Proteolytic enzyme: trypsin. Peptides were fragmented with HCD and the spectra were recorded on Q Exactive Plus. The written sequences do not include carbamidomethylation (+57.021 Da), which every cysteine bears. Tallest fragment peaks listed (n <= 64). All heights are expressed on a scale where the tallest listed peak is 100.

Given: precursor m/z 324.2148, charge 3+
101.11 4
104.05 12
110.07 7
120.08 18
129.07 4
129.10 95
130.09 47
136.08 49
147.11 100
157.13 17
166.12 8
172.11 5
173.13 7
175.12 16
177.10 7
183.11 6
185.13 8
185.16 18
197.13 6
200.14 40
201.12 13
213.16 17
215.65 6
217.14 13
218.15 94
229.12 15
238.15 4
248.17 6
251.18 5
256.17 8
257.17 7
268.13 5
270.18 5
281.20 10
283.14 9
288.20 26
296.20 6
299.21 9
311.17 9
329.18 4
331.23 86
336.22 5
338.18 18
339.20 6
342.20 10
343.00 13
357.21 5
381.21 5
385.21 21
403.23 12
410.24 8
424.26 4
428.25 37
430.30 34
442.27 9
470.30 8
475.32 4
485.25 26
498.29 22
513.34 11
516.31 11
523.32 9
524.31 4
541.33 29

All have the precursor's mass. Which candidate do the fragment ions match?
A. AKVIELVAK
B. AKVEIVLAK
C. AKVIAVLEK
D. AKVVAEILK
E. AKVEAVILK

AKVEIVLAK, listed as B.

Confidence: 99%
Peaks accounted for: 147.11 y1, 129.10 y1-18, 218.15 y2, 331.23 y3, 130.09 y1-17, 200.14 b2, 428.25 b4, 430.30 y4, 541.33 b5, 185.16 IV-28 internal, 213.16 IV internal, 157.13 LA-28 internal, 229.12 VE internal, 201.12 y2-17, 513.34 a5, 281.20 b3-18, 342.20 VEI internal, 523.32 b5-18, 299.21 b3, 410.24 b4-18, 166.12 y3(2+), 185.13 LA internal, 470.30 KVEI internal, 183.11 b2-17, 215.65 y4(2+), 339.20 KVE-18 internal, 357.21 KVE internal, 524.31 b5-17, 101.11 Imm-K